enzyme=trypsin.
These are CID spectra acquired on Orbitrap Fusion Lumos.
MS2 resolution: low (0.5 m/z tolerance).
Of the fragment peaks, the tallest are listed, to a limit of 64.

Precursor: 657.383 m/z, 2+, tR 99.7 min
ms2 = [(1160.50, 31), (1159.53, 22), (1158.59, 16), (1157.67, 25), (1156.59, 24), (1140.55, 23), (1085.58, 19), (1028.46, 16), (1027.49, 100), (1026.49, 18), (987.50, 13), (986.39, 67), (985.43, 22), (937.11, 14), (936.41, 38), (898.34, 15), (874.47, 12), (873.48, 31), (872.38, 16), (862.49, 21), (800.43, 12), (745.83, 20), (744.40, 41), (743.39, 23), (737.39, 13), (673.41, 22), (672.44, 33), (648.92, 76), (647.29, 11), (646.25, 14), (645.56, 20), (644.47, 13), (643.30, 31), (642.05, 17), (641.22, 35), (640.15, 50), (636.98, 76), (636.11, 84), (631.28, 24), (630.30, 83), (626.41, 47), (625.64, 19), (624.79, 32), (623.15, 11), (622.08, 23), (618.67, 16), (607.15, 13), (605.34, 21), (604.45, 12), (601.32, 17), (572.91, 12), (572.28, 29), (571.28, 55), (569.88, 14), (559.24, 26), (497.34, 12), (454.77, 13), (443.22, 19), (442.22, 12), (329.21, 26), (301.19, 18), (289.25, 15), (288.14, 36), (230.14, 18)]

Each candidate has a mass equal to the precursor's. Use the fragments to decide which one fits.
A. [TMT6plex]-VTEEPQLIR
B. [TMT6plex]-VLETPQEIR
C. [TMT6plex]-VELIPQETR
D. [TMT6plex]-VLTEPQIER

B, [TMT6plex]-VLETPQEIR. Matches (b and y ions) = 7 for A, 10 for B, 5 for C and 6 for D.

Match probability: 95%
Interpreted peaks:
571.28,b3
288.14,y2
672.44,b4
329.21,b1
743.39,y6
985.43,y8
1026.49,b7
301.19,a1
872.38,y7
442.22,b2